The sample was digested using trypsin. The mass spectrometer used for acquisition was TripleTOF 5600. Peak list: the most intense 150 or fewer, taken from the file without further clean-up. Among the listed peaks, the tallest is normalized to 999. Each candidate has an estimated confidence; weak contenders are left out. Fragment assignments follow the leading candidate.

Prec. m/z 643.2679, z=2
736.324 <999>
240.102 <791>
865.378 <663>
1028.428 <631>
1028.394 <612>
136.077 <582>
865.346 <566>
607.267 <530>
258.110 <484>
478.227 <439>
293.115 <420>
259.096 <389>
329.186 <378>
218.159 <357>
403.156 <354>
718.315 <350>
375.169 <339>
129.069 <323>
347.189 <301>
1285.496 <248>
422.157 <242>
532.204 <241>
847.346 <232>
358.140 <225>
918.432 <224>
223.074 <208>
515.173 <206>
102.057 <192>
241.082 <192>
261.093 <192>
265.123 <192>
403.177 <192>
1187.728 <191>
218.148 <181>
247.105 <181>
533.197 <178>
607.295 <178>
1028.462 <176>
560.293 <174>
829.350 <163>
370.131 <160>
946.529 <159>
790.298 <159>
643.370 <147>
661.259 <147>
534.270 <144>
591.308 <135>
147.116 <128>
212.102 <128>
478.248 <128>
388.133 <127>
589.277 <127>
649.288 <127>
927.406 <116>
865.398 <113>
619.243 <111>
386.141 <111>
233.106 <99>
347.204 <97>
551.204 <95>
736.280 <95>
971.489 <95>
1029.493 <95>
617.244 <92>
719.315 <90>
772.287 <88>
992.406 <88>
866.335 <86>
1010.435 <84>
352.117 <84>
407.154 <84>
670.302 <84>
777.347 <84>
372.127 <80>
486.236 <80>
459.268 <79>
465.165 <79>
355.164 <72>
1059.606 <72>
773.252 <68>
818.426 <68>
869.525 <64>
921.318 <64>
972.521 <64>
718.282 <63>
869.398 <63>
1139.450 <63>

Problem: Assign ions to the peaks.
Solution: y2 +AK = 218.148, y3 +E = 347.189, y4 +M = 478.227, y5 +E = 607.267, y6 +E = 736.324, y7 +E = 865.346, y8 +Y = 1028.428, b2 +EQ = 258.110, y3-18 = 329.186, y6-18 = 718.315, y7-18 = 847.346, y9-17 = 1139.450, b2-18 = 240.102, b2-17 = 241.082, b3-18 = 403.156, b4-18 = 532.204, b4-17 = 533.197, b5-18 = 661.259, b6-18 = 790.298, b7-18 = 921.318, a1 = 102.057, int. EEE = 388.133, imm Y = 136.077, y6-18 isotope = 719.315

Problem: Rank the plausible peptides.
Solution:
1. EQYEEEMEAK	99%

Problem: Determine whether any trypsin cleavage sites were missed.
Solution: No missed cleavages.

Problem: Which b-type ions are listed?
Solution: b2.